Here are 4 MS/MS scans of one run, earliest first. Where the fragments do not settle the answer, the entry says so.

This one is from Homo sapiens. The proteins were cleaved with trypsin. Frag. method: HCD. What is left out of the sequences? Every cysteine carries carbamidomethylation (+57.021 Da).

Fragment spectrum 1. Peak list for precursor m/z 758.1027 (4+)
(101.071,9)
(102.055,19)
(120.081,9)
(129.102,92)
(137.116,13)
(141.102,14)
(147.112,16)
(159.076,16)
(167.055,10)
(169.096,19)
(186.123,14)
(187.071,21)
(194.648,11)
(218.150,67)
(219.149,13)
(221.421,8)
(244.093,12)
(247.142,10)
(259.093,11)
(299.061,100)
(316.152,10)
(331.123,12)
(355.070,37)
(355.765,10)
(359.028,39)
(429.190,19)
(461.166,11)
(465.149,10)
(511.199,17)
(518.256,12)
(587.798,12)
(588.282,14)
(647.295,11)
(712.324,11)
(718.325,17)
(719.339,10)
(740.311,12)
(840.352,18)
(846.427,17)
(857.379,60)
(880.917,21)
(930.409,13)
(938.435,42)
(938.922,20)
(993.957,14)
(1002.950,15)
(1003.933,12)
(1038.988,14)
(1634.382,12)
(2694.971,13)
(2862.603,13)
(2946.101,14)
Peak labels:
mz,ion
147.11,y1
218.15,y2
518.26,y6
647.30,y7
718.33,y8
846.43,y9
880.92,y18^2
938.44,y19^2
1002.95,y20^2
187.07,b2
857.38,b9
429.19,b9^2
129.10,y1-H2O
316.15,y3-NH3
993.96,y20-H2O^2
840.35,b9-NH3
159.08,a2
244.09,int DAG
101.07,imm Q
102.06,imm E
Candidate: ADAGKEGNNPAEN[+0.9840]GDAKTDQAQKAEGAGDAK [highly likely, 85%]; else something unlisted [less likely, 15%]
Cleavages seen: 11 of 30

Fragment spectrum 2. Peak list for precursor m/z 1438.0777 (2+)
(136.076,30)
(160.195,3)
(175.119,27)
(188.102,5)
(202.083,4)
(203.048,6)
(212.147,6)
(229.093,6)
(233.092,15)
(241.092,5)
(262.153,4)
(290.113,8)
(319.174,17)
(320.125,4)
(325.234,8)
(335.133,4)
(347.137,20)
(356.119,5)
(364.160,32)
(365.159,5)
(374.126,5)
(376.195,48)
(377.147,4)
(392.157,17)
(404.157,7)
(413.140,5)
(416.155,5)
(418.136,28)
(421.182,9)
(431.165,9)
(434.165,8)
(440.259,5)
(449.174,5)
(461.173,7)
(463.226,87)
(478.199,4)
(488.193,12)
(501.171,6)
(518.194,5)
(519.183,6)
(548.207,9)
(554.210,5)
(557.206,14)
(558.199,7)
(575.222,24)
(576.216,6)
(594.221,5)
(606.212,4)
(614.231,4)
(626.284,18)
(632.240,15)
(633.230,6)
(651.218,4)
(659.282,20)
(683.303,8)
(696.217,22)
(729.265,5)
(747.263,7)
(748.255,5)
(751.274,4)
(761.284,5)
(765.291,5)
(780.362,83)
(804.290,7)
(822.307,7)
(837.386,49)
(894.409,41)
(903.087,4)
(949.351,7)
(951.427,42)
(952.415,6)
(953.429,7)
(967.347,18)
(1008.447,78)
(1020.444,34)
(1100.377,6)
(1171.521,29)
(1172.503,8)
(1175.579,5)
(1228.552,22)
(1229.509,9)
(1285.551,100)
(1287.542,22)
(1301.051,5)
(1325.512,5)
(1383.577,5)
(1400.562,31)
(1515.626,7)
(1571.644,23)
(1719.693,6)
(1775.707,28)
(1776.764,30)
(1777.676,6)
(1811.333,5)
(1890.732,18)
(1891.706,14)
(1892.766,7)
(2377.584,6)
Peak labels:
mz,ion
175.12,y1
262.15,y2
319.17,y3
376.20,y4
463.23,y5
626.28,y6
683.30,y7
780.36,y8
837.39,y9
894.41,y10
951.43,y11
1008.45,y12
1171.52,y13
1228.55,y14
1285.55,y15
1400.56,y16
1571.64,y18
1775.71,y20
1890.73,y21
229.09,b4
392.16,b5
449.17,b6
765.29,b10
822.31,b11
1100.38,b13
1383.58,y16-NH3
431.17,b6-H2O
488.19,b7-H2O
575.22,b8-H2O
632.24,b9-H2O
747.26,b10-H2O
804.29,b11-H2O
967.35,b12-H2O
364.16,a5
421.18,a6
202.08,int GGS
320.13,int N[+0.9840]GF
335.13,int GGGY
377.15,int N[+0.9840]GFG
434.17,int FGND
136.08,imm Y
Candidate: GGGGYGGSGDGYN[+0.9840]GFGNDGGYGGGGPGYSGGSR [more likely than not, 75%]; else GGGGYGGSGDGYNGFGNDGGYGGGGPGYSGGSR with an M+1 precursor [less likely, 15%]; else GGGGYGGSGDGYNGFGN[+0.9840]DGGYGGGGPGYSGGSR [less likely, 5%]

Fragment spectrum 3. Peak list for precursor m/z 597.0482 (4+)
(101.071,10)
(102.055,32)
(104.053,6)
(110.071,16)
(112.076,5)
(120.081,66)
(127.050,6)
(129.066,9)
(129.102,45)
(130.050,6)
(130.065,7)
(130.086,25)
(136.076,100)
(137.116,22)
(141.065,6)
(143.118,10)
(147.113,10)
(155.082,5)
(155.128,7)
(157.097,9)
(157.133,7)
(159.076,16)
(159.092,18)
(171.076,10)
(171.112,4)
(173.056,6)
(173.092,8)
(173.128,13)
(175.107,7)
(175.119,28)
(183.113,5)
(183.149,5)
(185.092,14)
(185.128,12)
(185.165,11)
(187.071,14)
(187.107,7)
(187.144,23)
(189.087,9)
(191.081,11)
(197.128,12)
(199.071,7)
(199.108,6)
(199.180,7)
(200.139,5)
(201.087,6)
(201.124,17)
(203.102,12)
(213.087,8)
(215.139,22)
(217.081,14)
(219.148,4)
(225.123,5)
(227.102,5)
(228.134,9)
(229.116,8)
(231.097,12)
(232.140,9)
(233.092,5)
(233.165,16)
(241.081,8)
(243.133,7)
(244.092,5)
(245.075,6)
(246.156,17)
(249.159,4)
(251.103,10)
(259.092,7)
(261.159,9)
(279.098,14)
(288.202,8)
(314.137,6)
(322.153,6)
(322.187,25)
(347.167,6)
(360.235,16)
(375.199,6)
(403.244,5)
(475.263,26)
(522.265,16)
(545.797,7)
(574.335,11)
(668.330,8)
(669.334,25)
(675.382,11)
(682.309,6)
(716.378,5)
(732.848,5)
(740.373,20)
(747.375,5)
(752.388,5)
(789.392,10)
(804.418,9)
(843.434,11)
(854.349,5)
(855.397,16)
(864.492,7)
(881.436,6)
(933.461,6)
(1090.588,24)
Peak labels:
mz,ion
147.11,y1
360.24,y3
475.26,y4
159.09,y4^3
574.34,y5
675.38,y6
804.42,y7
933.46,y8
203.10,b2
129.10,y1-H2O
130.09,y1-NH3
185.09,b2-H2O
314.14,b3-H2O
175.11,a2
102.06,imm E
120.08,imm F
Candidate: TTEINFKVGEGFEEETVDGRK [highly likely, 90%]
Cleavages seen: 8 of 20

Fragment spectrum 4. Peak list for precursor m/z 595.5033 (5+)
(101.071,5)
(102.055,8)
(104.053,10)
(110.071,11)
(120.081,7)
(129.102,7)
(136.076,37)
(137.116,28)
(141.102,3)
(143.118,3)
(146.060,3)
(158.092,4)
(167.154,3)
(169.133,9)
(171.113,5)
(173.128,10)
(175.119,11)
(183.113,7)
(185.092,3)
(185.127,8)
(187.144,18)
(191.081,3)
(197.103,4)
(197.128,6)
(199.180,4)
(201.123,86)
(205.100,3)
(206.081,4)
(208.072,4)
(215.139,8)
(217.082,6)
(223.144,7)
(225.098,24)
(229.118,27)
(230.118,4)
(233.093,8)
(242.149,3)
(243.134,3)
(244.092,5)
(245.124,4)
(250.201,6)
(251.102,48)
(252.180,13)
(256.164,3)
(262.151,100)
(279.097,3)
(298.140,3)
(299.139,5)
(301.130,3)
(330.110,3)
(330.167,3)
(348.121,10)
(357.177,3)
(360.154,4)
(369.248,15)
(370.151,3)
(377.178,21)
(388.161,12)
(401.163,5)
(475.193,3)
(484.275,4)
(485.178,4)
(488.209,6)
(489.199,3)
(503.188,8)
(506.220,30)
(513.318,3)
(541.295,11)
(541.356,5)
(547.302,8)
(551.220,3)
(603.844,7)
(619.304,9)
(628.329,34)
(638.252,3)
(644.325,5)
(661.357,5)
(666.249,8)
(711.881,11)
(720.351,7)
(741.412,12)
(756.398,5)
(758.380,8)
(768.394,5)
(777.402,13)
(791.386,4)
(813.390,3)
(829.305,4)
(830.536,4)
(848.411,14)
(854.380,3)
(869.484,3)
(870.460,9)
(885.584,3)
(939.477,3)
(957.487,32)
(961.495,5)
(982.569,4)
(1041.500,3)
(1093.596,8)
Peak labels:
mz,ion
175.12,y1
262.15,y2
377.18,y3
506.22,y4
619.30,y5
720.35,y6
791.39,y7
848.41,y8
961.50,y9
279.10,b2
503.19,b4
666.25,b5
158.09,y1-NH3
245.12,y2-NH3
360.15,y3-NH3
488.21,y4-H2O
348.12,b3-H2O
485.18,b4-H2O
251.10,a2
475.19,a4
638.25,a5
242.15,int LGA
357.18,int IQD
370.15,int YSH-H2O
388.16,int YSH
513.32,int LRDK
551.22,int YSHY
101.07,imm Q
102.06,imm E
110.07,imm H
136.08,imm Y
Candidate: DYSHYYTTIQDLRDKILGATIEN[+0.9840]SR [almost certain, 99%]
Cleavages seen: 12 of 24